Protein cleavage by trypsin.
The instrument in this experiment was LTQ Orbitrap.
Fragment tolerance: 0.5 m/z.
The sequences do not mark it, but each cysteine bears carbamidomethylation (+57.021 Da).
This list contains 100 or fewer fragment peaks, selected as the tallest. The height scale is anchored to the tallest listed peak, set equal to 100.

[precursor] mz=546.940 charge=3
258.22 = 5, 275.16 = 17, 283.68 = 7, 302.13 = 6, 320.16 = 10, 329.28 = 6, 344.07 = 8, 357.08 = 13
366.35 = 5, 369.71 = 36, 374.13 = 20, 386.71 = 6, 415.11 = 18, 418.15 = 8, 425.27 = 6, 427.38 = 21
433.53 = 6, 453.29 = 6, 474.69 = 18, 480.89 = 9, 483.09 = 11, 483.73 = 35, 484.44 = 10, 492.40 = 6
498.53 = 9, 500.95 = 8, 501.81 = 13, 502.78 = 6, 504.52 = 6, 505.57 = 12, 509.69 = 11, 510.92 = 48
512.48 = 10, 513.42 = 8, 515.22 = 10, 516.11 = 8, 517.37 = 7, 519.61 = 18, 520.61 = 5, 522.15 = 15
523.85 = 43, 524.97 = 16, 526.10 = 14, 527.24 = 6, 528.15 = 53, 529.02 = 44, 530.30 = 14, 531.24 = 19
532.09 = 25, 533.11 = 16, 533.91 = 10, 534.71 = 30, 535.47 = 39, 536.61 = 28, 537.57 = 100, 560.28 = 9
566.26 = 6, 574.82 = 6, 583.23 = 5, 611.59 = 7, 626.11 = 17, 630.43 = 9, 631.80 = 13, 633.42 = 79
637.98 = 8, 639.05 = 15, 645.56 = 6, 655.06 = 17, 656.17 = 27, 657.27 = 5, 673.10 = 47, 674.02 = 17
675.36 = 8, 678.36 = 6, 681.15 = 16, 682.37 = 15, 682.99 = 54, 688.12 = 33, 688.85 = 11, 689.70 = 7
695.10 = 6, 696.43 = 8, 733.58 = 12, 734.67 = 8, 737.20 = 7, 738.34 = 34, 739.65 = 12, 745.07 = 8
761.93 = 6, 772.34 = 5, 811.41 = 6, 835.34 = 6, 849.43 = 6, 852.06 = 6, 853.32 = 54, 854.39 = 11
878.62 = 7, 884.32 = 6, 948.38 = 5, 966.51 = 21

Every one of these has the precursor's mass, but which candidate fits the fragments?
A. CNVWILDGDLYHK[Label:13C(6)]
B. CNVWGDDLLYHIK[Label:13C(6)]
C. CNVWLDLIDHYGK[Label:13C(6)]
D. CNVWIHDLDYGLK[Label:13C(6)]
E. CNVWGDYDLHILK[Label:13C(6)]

Pick A, CNVWILDGDLYHK[Label:13C(6)]. Matched b and y ions stand at 17 for A, 8 for B, 11 for C, 11 for D and 9 for E.

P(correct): 0.99
Peak assignments:
- b3-NH3, 357.08
- y6^2+, 369.71
- b3, 374.13
- y7^2+, 427.38
- y3, 453.29
- y8^2+, 483.73
- b9-H2O^2+, 528.15
- b9^2+, 537.57
- b4, 560.28
- y4, 566.26
- y10^2+, 633.42
- b11^2+, 675.36
- y11^2+, 682.99
- y6, 738.34
- y7, 853.32
- y7 isotope, 854.39
- y8, 966.51